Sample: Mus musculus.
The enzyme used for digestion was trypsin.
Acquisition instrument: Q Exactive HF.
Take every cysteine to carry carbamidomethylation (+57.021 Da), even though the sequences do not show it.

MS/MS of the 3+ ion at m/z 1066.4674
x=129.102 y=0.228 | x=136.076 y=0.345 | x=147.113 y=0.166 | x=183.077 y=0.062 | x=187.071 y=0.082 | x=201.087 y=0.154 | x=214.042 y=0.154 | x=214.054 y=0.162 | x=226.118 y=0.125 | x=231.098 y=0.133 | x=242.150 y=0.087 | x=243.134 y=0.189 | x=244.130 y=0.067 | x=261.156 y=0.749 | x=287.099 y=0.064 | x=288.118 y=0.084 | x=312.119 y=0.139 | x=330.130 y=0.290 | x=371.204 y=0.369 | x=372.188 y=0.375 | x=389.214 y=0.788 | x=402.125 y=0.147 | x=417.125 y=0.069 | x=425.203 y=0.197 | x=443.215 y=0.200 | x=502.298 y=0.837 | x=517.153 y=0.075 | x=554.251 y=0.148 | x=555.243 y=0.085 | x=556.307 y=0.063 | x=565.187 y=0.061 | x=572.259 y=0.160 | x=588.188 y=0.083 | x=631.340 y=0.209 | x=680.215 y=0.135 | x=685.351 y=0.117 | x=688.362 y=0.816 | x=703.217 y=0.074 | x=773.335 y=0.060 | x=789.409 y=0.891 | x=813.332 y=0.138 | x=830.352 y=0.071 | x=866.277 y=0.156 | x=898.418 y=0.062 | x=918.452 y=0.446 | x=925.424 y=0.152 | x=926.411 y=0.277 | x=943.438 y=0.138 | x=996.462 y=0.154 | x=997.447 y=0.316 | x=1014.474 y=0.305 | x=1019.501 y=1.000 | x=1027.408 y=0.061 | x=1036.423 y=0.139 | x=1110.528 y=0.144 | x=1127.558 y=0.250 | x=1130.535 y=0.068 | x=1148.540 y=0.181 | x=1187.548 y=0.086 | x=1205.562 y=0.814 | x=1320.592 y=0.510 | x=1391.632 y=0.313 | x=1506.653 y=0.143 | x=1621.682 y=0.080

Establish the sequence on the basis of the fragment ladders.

A neutral mass of 3196.380 Da follows from the precursor at m/z 1066.4674 with charge 3+.

y ions in order from the C-terminus, measured from water plus a proton (19.018):
y1 147.113: +128.095 = K
y2 261.156: +114.043 = N
y3 389.214: +128.058 = Q
y4 502.298: +113.084 = L/I
y5 631.340: +129.042 = E
y6 688.362: +57.022 = G
y7 789.409: +101.047 = T
y8 918.452: +129.043 = E
y9 1019.501: +101.049 = T
y10 1148.540: +129.039 = E
y11 1205.562: +57.022 = G
y12 1320.592: +115.030 = D
y13 1391.632: +71.040 = A
y14 1506.653: +115.021 = D
y15 1621.682: +115.029 = D
Last y -> MH+ (whole peptide): 1575.71 = unidentified residues

With a proton (1.007) as the starting point, the b ladder from the N-terminus reads:
b2 201.087: +200.080 = a gap that fits A + E (order open)
b3 330.130: +129.043 = E
b4 443.215: +113.085 = L/I
b5 572.259: +129.044 = E
b7 773.335: +201.076 = a gap that fits N + S (order open)
b8 830.352: +57.017 = G
b9 943.438: +113.086 = L/I
b10 1014.474: +71.036 = A
b11 1127.558: +113.084 = L/I

The complement of y 1621.682 lies 449.15 from b 1127.558: unidentified residues

What the steps support is (200.080 Da)ELE(201.076 Da)GLAL(449.15 Da)DDADGETETGELQNK; they leave the rest open. I and L are not distinguished.

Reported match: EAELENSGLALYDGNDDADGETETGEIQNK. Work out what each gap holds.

EA weighs 200.080, for the gap of 200.080.
NS weighs 201.075, for the gap of 201.076.
YDGN weighs 449.155, for the gap of 449.15.
Total: 3196.380 Da calculated, 3196.380 Da from the precursor.

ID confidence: 99%
Peak annotations: y9 1019.501; y7 789.409; y4 502.298; y6 688.362; y11 1205.562; y3 389.214; y2 261.156; y12 1320.592; y8 918.452; y3-NH3 372.188; y3-H2O 371.204; imm(Y) 136.076; b10-NH3 997.447; y13 1391.632; b10 1014.474; b3 330.130; b9-NH3 926.411; b11 1127.558; y1-H2O 129.102; y5 631.340; b4 443.215; b4-H2O 425.203; int(EL) 243.134; y10 1148.540; y1 147.113; b5 572.259; b10-H2O 996.462; b2 201.087; b9-H2O 925.424; b5-H2O 554.251; int(DGND) 402.125; b11-NH3 1110.528; y14 1506.653; b3-H2O 312.119; b9 943.438; b8-NH3 813.332; int(ET) 231.098; int(IQ) 242.150; y11-H2O 1187.548; int(GET) 288.118; int(DA) 187.071; y15 1621.682; b8 830.352; int(DDAD) 417.125; y10-H2O 1130.535; y2-NH3 244.130; int(DGN) 287.099; b2-H2O 183.077; y19-NH3++ 1027.408; b7 773.335